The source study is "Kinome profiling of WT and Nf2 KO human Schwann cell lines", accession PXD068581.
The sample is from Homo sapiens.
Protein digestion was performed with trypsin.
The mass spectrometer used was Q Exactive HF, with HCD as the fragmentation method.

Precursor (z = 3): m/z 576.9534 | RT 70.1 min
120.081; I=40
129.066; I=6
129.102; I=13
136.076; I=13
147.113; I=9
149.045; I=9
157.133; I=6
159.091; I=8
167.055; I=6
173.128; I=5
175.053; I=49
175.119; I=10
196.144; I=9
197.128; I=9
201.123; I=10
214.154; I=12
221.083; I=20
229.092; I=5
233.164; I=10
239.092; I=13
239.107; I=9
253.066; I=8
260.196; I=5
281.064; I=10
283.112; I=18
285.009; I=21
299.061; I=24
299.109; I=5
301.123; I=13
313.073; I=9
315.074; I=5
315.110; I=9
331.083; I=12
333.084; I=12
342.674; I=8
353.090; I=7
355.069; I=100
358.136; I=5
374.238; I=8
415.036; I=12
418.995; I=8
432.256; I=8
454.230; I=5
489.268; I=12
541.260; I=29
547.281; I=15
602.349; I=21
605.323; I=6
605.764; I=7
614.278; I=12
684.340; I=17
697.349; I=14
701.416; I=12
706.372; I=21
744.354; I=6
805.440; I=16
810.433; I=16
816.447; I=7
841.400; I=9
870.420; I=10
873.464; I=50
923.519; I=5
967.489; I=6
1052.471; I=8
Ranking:
1) QIFINNEWHDAVSR (probable, 95%)
Modified residues: none
Molecular formula: C77H113N23O23
Calculated mass: 1727.8380 Da
Error: +0.2 ppm
Matched intensity: 17%
Cleavages seen: 7 of 13
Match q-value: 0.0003
Protein: Aldehyde dehydrogenase, mitochondrial (ALDH2, P05091)
Residues: 38-51
Neutral mass: 1727.838 Da
Cleavage: one end was not made by the enzyme
Stretches of unproven order: Q1-I2, F3-I4, N5-E7, A11-S13
Explained peaks:
120.081; I=40 [imm F]
129.066; I=6 [?]
129.102; I=13 [?]
136.076; I=13 [?]
147.113; I=9 [?]
149.045; I=9 [?]
157.133; I=6 [?]
159.091; I=8 [imm W]
167.055; I=6 [?]
173.128; I=5 [?]
175.053; I=49 [?]
175.119; I=10 [y1+]
196.144; I=9 [?]
197.128; I=9 [?]
201.123; I=10 [?]
214.154; I=12 [a2+]
221.083; I=20 [?]
229.092; I=5 [?]
233.164; I=10 [?]
239.092; I=13 [?]
239.107; I=9 [?]
253.066; I=8 [?]
260.196; I=5 [?]
281.064; I=10 [?]
283.112; I=18 [?]
285.009; I=21 [?]
299.061; I=24 [?]
299.109; I=5 [?]
301.123; I=13 [?]
313.073; I=9 [?]
315.074; I=5 [?]
315.110; I=9 [?]
331.083; I=12 [?]
333.084; I=12 [?]
342.674; I=8 [y6++]
353.090; I=7 [?]
355.069; I=100 [?]
358.136; I=5 [?]
374.238; I=8 [?]
415.036; I=12 [?]
418.995; I=8 [?]
432.256; I=8 [y4+]
454.230; I=5 [?]
489.268; I=12 [?]
541.260; I=29 [?]
547.281; I=15 [y5+]
602.349; I=21 [?]
605.323; I=6 [?]
605.764; I=7 [y10-NH3++]
614.278; I=12 [y10++]
684.340; I=17 [y6+]
697.349; I=14 [?]
701.416; I=12 [?]
706.372; I=21 [?]
744.354; I=6 [y12++]
805.440; I=16 [?]
810.433; I=16 [?]
816.447; I=7 [?]
841.400; I=9 [?]
870.420; I=10 [y7+]
873.464; I=50 [?]
923.519; I=5 [?]
967.489; I=6 [?]
1052.471; I=8 [?]